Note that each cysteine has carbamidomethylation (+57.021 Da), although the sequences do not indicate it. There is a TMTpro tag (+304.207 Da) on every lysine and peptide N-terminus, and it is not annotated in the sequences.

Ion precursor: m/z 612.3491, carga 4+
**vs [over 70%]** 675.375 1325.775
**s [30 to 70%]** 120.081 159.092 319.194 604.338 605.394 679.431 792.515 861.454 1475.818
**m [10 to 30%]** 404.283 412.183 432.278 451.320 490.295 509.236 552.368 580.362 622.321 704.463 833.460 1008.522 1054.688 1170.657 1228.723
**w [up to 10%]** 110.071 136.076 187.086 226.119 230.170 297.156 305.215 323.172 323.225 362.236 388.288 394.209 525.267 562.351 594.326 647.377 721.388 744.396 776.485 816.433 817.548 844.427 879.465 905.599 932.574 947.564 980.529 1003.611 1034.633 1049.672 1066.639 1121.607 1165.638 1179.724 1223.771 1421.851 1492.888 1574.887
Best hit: GQNAWFLPPQADIVAT[Dehydrated]K - 60%
What each peak is: y(10) = 1325.775, b(4) = 675.375, imm(W) = 159.092, imm(F) = 120.081, y(3) = 605.394, b(3) = 604.338, b(5) = 861.454, y(1) = 451.320, y(4) = 704.463, internal-PPQAD = 509.236, internal-PPQADI = 622.321, b(6) = 1008.522, y(9) = 1228.723, b(2) = 490.295, a(5) = 833.460, internal-PQAD = 412.183, y(7) = 1003.611, a(4) = 647.377, y(5) = 817.548, cleaved tag = 305.215, y(6) = 932.574, internal-PQ = 226.119, b(5)-17 = 844.427, b(1) = 362.236, internal-PPQ = 323.172, b(7) = 1121.607, internal-PQA = 297.156, internal-PPQA = 394.209, internal-PQADI = 525.267, a(6) = 980.529

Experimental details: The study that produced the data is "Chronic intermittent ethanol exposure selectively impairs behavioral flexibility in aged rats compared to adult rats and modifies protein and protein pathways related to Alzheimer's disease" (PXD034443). The sample comes from Rattus norvegicus. Enzyme used for proteolysis: trypsin. MS instrument: Q Exactive HF.